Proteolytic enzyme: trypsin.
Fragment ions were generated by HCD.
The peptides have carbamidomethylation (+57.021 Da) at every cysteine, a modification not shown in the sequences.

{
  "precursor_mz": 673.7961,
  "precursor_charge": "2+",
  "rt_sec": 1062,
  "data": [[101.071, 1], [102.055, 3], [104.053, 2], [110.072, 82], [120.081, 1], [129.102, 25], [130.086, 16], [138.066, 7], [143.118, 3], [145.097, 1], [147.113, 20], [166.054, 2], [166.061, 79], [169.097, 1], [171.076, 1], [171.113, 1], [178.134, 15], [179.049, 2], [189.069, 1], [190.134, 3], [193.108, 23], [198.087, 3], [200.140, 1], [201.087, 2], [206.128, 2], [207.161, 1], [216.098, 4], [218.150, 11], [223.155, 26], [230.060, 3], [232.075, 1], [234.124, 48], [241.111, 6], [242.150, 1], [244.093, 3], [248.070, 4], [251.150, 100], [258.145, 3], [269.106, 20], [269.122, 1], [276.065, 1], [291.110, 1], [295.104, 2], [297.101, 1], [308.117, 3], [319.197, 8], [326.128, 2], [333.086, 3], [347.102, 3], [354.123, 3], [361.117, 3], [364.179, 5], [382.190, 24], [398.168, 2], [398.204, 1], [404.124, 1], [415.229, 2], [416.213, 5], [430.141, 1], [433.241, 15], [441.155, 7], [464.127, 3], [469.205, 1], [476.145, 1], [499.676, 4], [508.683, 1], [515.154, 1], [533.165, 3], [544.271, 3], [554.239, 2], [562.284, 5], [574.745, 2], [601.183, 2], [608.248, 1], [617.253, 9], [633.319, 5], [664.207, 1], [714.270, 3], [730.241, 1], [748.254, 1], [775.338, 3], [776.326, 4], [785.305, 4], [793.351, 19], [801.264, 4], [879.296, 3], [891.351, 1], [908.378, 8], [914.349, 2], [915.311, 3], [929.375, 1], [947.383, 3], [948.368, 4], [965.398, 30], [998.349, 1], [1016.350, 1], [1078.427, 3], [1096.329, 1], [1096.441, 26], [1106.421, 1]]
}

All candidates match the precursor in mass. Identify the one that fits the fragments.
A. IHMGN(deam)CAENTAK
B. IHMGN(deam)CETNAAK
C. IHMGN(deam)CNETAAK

A, that is, IHMGN(deam)CAENTAK. b and y ions with a match: 17 for A, 12 for B and 12 for C.

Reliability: high
Ions assigned:
| m/z | ion |
|---|---|
| 147.113 | y1 |
| 218.150 | y2 |
| 319.197 | y3 |
| 433.241 | y4 |
| 562.284 | y5 |
| 633.319 | y6 |
| 793.351 | y7 |
| 908.378 | y8 |
| 965.398 | y9 |
| 1096.441 | y10 |
| 617.253 | y11^2 |
| 251.150 | b2 |
| 382.190 | b3 |
| 554.239 | b5 |
| 714.270 | b6 |
| 785.305 | b7 |
| 914.349 | b8 |
| 129.102 | y1-18 |
| 130.086 | y1-17 |
| 200.140 | y2-18 |
| 415.229 | y4-18 |
| 416.213 | y4-17 |
| 544.271 | y5-18 |
| 775.338 | y7-18 |
| 776.326 | y7-17 |
| 891.351 | y8-17 |
| 947.383 | y9-18 |
| 948.368 | y9-17 |
| 1078.427 | y10-18 |
| 608.248 | y11-18^2 |
| 364.179 | b3-18 |
| 223.155 | a2 |
| 189.069 | internal MG |
| 198.087 | internal NT-18 |
| 201.087 | internal AE |
| 216.098 | internal NT |
| 232.075 | internal CA |
| 241.111 | internal HM-28 |
| 244.093 | internal EN |
| 248.070 | internal N(deam)C-28 |
| 269.106 | internal HM |
| 276.065 | internal N(deam)C |
| 326.128 | internal HMG |
| 333.086 | internal GN(deam)C |
| 347.102 | internal N(deam)CA |
| 361.117 | internal CAE |
| 404.124 | internal GN(deam)CA |
| 441.155 | internal HMGN(deam) |
| 464.127 | internal MGN(deam)C |
| 476.145 | internal N(deam)CAE |
| 102.055 | imm(E) |
| 104.053 | imm(M) |
| 110.072 | imm(H) |